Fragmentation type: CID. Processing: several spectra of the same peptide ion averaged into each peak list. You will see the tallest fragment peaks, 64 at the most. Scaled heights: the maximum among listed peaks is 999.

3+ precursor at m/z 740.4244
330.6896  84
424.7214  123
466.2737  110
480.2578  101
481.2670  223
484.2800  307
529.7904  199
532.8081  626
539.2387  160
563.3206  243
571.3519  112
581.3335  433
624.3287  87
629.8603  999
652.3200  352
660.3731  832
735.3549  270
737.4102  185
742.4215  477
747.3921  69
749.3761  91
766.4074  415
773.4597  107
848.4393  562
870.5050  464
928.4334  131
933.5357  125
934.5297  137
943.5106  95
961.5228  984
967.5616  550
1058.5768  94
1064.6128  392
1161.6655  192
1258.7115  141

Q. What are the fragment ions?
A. y4 = 466.2737, y5 = 563.3206, y6 = 660.3731, y6^2 = 330.6896, y7 = 773.4597, y8 = 870.5050, y9 = 967.5616, y9^2 = 484.2800, y10 = 1064.6128, y10^2 = 532.8081, y11 = 1161.6655, y11^2 = 581.3335, y12 = 1258.7115, y12^2 = 629.8603, b7 = 735.3549, b8 = 848.4393, b9 = 961.5228, b10 = 1058.5768, b9-H2O = 943.5106, a9 = 933.5357, internal PPESQ = 539.2387, internal PPESQL = 652.3200, a9 iso1 = 934.5297

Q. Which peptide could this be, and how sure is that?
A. PVPPESQLLPPPPPLPPPPPR
Probability: 99%

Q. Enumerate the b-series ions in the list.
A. b7, b8, b9 and b10.

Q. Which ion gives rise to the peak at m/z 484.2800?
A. m/z 484.2800: y9^2, the last 9 residues (PPLPPPPPR), charge 2+.

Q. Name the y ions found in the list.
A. y4, y5, y6, y7, y8, y9, y10, y11 and y12.